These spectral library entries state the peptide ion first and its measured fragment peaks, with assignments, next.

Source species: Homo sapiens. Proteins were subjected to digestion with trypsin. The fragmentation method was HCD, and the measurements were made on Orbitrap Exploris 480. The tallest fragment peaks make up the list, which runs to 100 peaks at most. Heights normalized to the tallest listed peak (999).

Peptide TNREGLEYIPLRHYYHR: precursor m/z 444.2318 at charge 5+
120.081 96
129.066 33
129.102 124
130.049 12
130.066 12
130.086 30
136.076 285 <immonium Y>
138.055 34
143.118 43
145.097 13
147.077 19
147.112 25
149.045 122
157.110 14 <y1-H2O>
167.056 83
169.133 16
171.077 16
171.112 15
173.093 13
173.128 22
175.073 12
175.119 142 <y1>
183.149 22
187.144 27
199.180 18
200.139 17
211.144 22
215.139 17
219.149 13
223.063 28
225.043 39
228.463 104
247.109 20
249.160 32
250.169 42
251.151 18
265.118 29
271.655 19
293.114 18
303.212 15
312.179 32 <y2>
322.179 25
327.665 13 <b6-NH3++>
341.017 306
341.068 19
342.996 18
359.028 999
367.245 16 <int(PLR)>
381.205 84 <y8+++>
399.202 14
401.842 13
403.226 13
413.698 19
429.087 207
457.216 30 <int(NREG)>
457.960 17
466.237 17 <y6++>
470.245 17
471.238 17
473.278 15
475.241 31 <y3>
476.159 13
499.335 72
510.263 21
522.778 35 <y7++>
525.303 35
531.290 16
534.634 27
537.280 13
541.790 22
556.303 15
557.295 22
558.257 24 <b5>
562.298 26
562.792 83 <y8-NH3++>
570.299 27
571.303 602 <y8++>
627.845 56 <y9++>
640.883 26
657.359 15
671.352 16 <b6>
675.369 15
682.332 14
690.375 14
699.341 50
709.381 73 <y10++>
710.368 15
735.445 53
765.393 23 <y11-NH3++>
772.392 14 <a7>
773.889 30 <y11++>
775.360 31 <y5>
788.446 20
800.376 34 <b7>
862.406 29
967.489 21
968.506 13
1172.087 25
1543.883 12
1563.970 12
Probability: 99%

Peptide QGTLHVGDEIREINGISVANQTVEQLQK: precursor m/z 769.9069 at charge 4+
120.081 744
129.102 607 <y1-H2O>
130.087 234 <y1-NH3>
136.076 327
147.113 527 <y1>
159.092 140
159.113 118
171.113 128
173.129 162
175.119 152
185.164 176
186.088 121 <b2>
187.107 148
201.123 177
212.104 137
213.159 207
217.081 217
226.155 179
228.469 413
234.145 255
244.165 999
251.149 145
258.145 206 <y2-NH3>
275.171 141 <y2>
311.171 207
314.138 123
327.129 266
341.183 167
358.209 312
388.255 150 <y3>
492.258 130
516.318 175 <y4>
520.252 179 <b5-NH3>
522.266 139
537.294 192
550.261 350
554.330 617
563.330 323
595.303 149 <b11-NH3++>
601.313 124
601.642 212
619.326 201 <b6-NH3>
630.311 128
636.348 133 <b6>
645.361 420 <y5>
653.403 141
655.387 137
659.330 132 <b12-H2O++>
663.386 176
663.885 262
664.371 168
687.320 308
720.326 164
744.422 467 <y6>
745.440 211
752.457 222
758.389 134
760.912 157
767.385 123
773.380 174 <b14-NH3++>
786.389 388
801.403 159 <b15-H2O++>
801.898 643 <b15-NH3++>
810.410 409 <b15++>
844.435 159
845.472 552 <y7>
846.492 145
851.541 315
858.443 348 <b16-NH3++>
860.403 121
866.949 237 <b16++>
885.457 360
892.465 270
892.950 712
901.464 672 <b17-H2O++>
901.959 856 <b17-NH3++>
910.470 405 <b17++>
911.455 184
916.935 171
942.485 197
950.992 226 <b18-H2O++>
956.507 190 <y8-NH3>
973.521 134 <y8>
984.526 959
987.003 186 <b19-NH3++>
988.597 392
989.613 248
995.521 216 <b19++>
996.010 192
996.471 147
998.016 221
1070.550 127 <y9-NH3>
1087.573 252 <y9>
1125.643 192
1141.571 142 <y10-NH3>
1158.607 137 <y10>
1180.652 197
1265.643 125
1266.636 142
1294.686 375
Probability: 99%

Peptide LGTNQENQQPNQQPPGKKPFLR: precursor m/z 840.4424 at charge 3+
129.102 150
134.372 53
151.033 60
159.076 59 <int(GT)>
171.113 56 <b2>
175.119 158 <y1>
181.990 57
212.103 91 <int(PN)>
228.469 431
239.113 54
243.109 122 <int(NQ)>
257.124 71 <int(QQ)>
258.046 50
265.681 53
340.160 104 <int(QPN)>
357.188 74
440.218 66
468.222 153 <int(NQQP)>
471.793 115 <y8++>
520.325 644 <y9++>
532.323 241 <y4>
576.340 97
639.870 85 <y11-NH3++>
660.419 72 <y5>
668.315 66
745.414 140 <y13-NH3++>
745.935 73
753.931 561 <y13++>
801.417 76
808.945 128
809.449 195 <y14-NH3++>
809.932 78
818.452 73
835.093 94
865.485 65
930.981 81
939.008 152 <y16++>
939.489 111
942.591 247 <y8>
943.609 80
978.446 74
995.039 113
995.468 97 <b9-H2O>
1003.544 197 <y17++>
1004.027 143
1013.449 92 <b9>
1039.639 999 <y9>
1117.527 64
1159.269 72
1167.688 90 <y10>
1172.042 67
1172.361 93
1198.599 63
1224.555 64 <b11>
1506.846 90 <y13>
2571.033 85
Probability: 99%

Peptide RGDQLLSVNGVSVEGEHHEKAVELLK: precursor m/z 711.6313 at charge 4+
120.081 186
129.102 334 <y1-H2O>
130.086 66 <y1-NH3>
136.076 145
145.061 104
147.113 182 <y1>
159.113 178
172.072 61
173.056 204
175.119 68
187.107 76
214.082 57
217.133 111
226.155 179
228.477 60
232.093 93
242.077 390
244.165 712
245.129 95
260.087 310
260.195 65 <y2>
313.114 269
331.125 118
376.706 91 <b7-H2O++>
381.224 83
385.710 81 <b7++>
457.213 156 <b4>
476.274 335
495.271 56
520.777 145 <b10++>
570.299 314 <b5>
579.271 63
593.271 92
594.337 138
602.653 122
626.332 89
655.343 165
674.347 175
680.371 59
683.384 215 <b6>
695.375 90 <y12++>
699.394 80
701.332 89
706.691 165
707.010 69
707.421 226
707.906 418
708.374 142
713.367 76
715.325 130
748.885 60
752.405 181 <b7-H2O>
756.904 78
759.899 143 <y13++>
765.420 352
767.895 92
770.417 264 <b7>
771.869 97
779.896 65
781.895 102
809.440 102 <y14++>
817.413 55
820.929 145
821.418 189
829.939 679
841.489 67 <a8>
852.949 433 <y15++>
854.484 181
855.404 77
864.446 65
869.483 142 <b8>
870.466 76
878.424 212
894.474 64
894.961 136
902.483 74 <y16++>
903.000 63
903.474 999
903.958 82
930.467 60
930.995 150 <y17++>
932.957 123
938.993 448
946.955 136
951.542 215
979.502 61 <y18-NH3++>
982.511 178
988.015 167 <y18++>
1013.481 77 <b19-H2O++>
1040.546 167 <b10>
1048.472 155
1066.628 55 <y9>
1157.532 81
1171.639 60
1185.527 350
1278.656 63
1415.707 64
1425.721 81
1562.789 85
1755.847 110
Probability: 99%